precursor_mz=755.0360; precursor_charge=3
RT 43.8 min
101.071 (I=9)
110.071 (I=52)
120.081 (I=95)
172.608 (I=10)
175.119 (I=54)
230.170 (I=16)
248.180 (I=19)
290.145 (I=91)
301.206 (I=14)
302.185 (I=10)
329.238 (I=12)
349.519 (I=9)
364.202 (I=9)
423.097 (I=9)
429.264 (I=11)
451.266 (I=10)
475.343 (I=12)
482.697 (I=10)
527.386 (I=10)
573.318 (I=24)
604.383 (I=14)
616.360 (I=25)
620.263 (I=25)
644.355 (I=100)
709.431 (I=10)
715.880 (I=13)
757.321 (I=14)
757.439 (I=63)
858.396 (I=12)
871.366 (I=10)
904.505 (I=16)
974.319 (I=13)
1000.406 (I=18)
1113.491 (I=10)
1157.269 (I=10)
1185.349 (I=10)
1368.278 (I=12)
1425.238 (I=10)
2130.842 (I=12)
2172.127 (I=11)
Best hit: [TMT6plex]-AQSGAIFM[Oxidation]VIENHGASDDR (99%)
Formula: C92[13C]4H152N27[15N]O33S
Calculated monoisotopic mass: 2262.0902 Da
Error: -1.8 ppm
Explained intensity: 72%
Taxon: Cereibacter sphaeroides
Neutral mass: 2262.086 Da
Peptide ends: one end was not made by the enzyme
Order taken from the database: S3-G4, M8-V9, G14-D17
Ion assignments: 644.355 b5 | 120.081 immonium F | 290.145 y2 | 757.439 b6 | 175.119 y1 | 110.071 immonium H | 616.360 a5 | 620.263 y6 | 573.318 b4 | 1000.406 y9 | 904.505 b7 | 230.170 tag ion | 757.321 y7 | 301.206 b1 | 429.264 b2 | 1113.491 y10 | 871.366 y8 | 101.071 immonium Q

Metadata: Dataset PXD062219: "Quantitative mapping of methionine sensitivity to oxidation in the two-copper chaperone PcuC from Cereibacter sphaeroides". The sample derives from Cereibacter sphaeroides. Recorded for this sample: material: purified recombinant protein (PcuC). Digestion protease: trypsin. Spectra from Q Exactive.